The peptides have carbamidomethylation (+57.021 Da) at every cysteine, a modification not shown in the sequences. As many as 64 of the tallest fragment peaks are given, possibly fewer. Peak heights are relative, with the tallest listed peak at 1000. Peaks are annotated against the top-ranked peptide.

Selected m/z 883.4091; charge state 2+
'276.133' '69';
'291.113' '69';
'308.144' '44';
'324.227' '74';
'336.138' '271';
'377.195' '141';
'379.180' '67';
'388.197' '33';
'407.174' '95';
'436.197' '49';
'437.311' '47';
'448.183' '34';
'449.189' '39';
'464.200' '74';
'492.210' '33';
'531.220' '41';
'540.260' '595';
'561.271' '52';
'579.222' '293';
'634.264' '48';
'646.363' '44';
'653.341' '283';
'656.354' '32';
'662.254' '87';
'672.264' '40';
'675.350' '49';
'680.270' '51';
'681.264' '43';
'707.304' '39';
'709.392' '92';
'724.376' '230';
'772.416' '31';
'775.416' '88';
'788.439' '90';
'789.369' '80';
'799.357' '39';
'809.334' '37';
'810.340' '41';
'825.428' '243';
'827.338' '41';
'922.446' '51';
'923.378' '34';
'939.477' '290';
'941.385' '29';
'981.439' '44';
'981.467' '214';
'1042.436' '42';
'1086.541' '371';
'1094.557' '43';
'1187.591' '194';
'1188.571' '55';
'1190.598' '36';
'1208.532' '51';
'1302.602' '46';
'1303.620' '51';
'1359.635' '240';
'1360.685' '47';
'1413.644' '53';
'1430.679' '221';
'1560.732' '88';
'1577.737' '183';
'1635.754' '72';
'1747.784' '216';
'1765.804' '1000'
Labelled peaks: 377.195 [y3 +MAR] | 540.260 [y4 +Y] | 653.341 [y5 +I] | 724.376 [y6 +A] | 825.428 [y7 +T] | 939.477 [y8 +N] | 1086.541 [y9 +F] | 1187.591 [y10 +T] | 1302.602 [y11 +D] | 1359.635 [y12 +G] | 1430.679 [y13 +A] | 1577.737 [y14 +F] | 789.369 [y14²⁺] | 336.138 [b3 +MGF] | 407.174 [b4 +A] | 464.200 [b5 +G] | 579.222 [b6 +D] | 680.270 [b7 +T] | 827.338 [b8 +F] | 941.385 [b9 +N] | 1042.436 [b10 +T] | 922.446 [y8-NH3] | 1413.644 [y13-NH3] | 1560.732 [y14-NH3] | 662.254 [b7-H2O] | 809.334 [b8-H2O] | 923.378 [b9-H2O] | 1208.532 [b12-H2O] | 308.144 [a3] | 379.180 [a4] | 1765.804 [parent] | 276.133 [internal GFA]
Best match: MGFAGDTFNTAIYMAR
Certainty: confident, 99%
Error: +4.1 ppm; Matched intensity: 74%; Bonds covered: 12 of 15; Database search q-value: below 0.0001; Protein match: 2-dehydro-3-deoxygluconokinase (CCNA_01110, A0A0H3C5K3); Position in protein: 28-43; Neutral mass: 1764.804 Da

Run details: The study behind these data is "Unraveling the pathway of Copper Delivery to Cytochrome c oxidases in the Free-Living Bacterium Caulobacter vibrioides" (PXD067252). Organism: Caulobacter vibrioides NA1000. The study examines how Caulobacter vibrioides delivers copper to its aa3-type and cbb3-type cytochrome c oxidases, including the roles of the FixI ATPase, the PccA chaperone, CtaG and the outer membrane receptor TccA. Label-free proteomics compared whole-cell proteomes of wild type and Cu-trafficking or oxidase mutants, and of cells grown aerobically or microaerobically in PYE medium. The proteins had been digested by trypsin. Spectrometer: timsTOF Pro.